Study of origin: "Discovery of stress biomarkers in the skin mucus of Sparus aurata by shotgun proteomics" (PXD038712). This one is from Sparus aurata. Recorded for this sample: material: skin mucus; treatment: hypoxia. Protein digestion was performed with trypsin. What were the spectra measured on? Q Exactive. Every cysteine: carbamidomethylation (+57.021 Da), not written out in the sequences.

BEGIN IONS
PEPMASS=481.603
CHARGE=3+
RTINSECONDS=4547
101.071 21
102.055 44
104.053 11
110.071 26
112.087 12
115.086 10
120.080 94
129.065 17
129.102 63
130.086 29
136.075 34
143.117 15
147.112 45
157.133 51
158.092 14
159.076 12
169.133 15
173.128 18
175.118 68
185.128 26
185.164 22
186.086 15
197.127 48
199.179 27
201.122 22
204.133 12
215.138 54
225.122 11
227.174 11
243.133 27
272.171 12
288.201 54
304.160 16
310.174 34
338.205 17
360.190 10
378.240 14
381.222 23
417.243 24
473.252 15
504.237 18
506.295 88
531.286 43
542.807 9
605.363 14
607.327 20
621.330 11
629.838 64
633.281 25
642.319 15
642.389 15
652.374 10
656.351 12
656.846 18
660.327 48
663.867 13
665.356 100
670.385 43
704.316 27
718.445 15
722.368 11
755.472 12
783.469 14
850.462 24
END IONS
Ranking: {"LAIRESIENEIR": "99%"}
Modified residues: none
Formula: C61H107N19O21
Calculated mass: 1441.7889 Da
Matched intensity: 40%
Bonds covered: 8 of 11
Measured neutral mass: 1441.787 Da
Order not shown by the fragments: I3-S6
Labelled peaks:
175.118 → y1
288.201 → y2
417.243 → y3
531.286 → y4
660.327 → y5
629.838 → y10 2+
665.356 → y11 2+
185.128 → b2
670.385 → b6
783.469 → b7
158.092 → y1-NH3
642.319 → y5-H2O
621.330 → y10-NH3 2+
656.351 → y11-H2O 2+
656.846 → y11-NH3 2+
652.374 → b6-H2O
157.133 → a2
642.389 → a6
755.472 → a7
102.055 → immonium E
112.087 → immonium R-NH3